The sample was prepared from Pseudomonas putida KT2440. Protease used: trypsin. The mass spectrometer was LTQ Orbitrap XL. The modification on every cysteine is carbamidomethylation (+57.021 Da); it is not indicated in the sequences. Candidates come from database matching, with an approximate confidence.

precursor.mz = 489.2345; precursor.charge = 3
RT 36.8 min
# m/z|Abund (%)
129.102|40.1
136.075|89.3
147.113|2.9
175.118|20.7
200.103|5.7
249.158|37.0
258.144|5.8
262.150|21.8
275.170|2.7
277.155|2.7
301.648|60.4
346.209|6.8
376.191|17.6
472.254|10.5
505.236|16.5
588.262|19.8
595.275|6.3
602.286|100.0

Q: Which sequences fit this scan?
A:
#1 YLKEQSDPENSR	99%

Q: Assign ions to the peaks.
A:
136.075	Y immonium
175.118	y1
249.158	a2
258.144	int KE
262.150	y2
277.155	b2
301.648	y5 2+
376.191	y3
505.236	y4
595.275	y10 2+
602.286	y5

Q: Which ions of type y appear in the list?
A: y1, y2, y3, y4, y5 and y10.

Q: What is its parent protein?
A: Protein ApaG (apaG, Q88QT7), residues 16 to 27.